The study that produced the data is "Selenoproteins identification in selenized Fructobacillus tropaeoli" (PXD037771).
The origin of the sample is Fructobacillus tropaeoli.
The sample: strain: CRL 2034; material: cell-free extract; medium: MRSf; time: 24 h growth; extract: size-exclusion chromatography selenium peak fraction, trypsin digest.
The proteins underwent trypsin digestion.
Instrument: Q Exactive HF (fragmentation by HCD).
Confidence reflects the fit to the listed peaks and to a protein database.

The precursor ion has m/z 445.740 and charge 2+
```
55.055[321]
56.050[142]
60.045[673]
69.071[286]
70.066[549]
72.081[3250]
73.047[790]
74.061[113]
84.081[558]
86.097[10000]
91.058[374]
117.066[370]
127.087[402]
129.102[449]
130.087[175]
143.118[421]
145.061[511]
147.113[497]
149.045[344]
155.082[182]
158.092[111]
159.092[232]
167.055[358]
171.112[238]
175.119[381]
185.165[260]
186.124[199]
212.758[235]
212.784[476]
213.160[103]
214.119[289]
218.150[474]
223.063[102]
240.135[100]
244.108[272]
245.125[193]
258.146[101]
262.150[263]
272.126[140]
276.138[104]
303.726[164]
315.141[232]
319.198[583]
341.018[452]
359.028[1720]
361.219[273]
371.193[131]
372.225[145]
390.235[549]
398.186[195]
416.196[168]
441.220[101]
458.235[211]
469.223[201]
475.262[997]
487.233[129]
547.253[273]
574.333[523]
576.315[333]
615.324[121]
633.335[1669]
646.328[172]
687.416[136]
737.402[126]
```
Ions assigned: 147.113 -> y1 +K; 218.150 -> y2 +A; 319.198 -> y3 +T; 390.235 -> y4 +A; 576.315 -> y5 +W; 633.335 -> y6 +G; 145.061 -> b2 +SG; 258.146 -> b3 +I; 129.102 -> y1-H2O; 130.087 -> y1-NH3; 372.225 -> y4-H2O; 615.324 -> y6-H2O; 240.135 -> b3-H2O; 60.045 -> a1; 117.066 -> a2; 143.118 -> internal GI-CO; 171.112 -> internal GI; 244.108 -> internal GW; 416.196 -> internal GWAT; 74.061 -> Imm-T; 84.081 -> Imm-K-NH3; 86.097 -> Imm-L/I; 159.092 -> Imm-W
Peptide candidates:
  SGIGWATAK [99%]
Share of listed intensity explained: 54%
Backbone bonds with an ion: 7 of 8
Protein match: Glutamine-binding protein/glutamine transport system permease (FTRO_0060550, A0A3F3HFX7)
Residues: 117-125
Species: Fructobacillus tropaeoli
Order not shown by the fragments: S1-G2